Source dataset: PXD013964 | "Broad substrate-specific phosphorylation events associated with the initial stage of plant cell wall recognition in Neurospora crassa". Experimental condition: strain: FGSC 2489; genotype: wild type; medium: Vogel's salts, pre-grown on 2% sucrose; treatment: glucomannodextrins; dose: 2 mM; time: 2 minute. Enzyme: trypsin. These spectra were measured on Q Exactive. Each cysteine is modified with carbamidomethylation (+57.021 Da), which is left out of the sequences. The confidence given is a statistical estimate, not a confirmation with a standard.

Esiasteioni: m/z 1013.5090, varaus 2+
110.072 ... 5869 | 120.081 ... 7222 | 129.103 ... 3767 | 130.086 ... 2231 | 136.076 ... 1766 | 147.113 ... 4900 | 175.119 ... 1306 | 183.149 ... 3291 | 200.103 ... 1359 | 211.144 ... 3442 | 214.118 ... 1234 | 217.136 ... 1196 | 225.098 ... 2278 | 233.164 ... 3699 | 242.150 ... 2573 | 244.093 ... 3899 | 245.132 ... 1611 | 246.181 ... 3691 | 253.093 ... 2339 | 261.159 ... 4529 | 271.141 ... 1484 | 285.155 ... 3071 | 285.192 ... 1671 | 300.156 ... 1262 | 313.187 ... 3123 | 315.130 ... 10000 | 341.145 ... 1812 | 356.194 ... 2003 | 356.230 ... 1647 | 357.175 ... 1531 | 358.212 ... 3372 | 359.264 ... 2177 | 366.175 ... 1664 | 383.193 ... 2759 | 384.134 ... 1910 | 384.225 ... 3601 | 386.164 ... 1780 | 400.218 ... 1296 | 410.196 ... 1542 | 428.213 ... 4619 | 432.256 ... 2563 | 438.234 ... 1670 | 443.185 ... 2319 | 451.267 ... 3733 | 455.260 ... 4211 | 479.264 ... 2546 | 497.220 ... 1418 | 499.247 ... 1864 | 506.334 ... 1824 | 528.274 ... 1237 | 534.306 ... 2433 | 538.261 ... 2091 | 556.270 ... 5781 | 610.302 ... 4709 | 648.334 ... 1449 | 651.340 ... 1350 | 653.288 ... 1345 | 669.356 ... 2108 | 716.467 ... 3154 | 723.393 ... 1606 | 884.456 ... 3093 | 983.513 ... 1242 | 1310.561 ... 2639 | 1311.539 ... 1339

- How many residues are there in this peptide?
  Peptide length = 17 residues.

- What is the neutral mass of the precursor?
  Mass (neutral) 2025.003 Da, computed as (m/z − 1.00728) × 2.

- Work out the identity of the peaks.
  110.072 -> Imm-H, 120.081 -> Imm-F, 129.103 -> y1-H2O, 130.086 -> y1-NH3, 147.113 -> y1, 246.181 -> y2, 341.145 -> int. NEP, 358.212 -> int. PLF, 359.264 -> y3, 366.175 -> int. LDH, 384.134 -> int. DHM, 451.267 -> a4, 479.264 -> b4, 497.220 -> int. LDHM, 506.334 -> y4, 610.302 -> b5, 716.467 -> y6, 723.393 -> b6, 1310.561 -> b11

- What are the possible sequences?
  ILDHMLNDDNEPLFLVK, probability 0.90

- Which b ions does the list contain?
  b4, b5, b6 and b11.

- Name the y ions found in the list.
  y1, y2, y3, y4 and y6.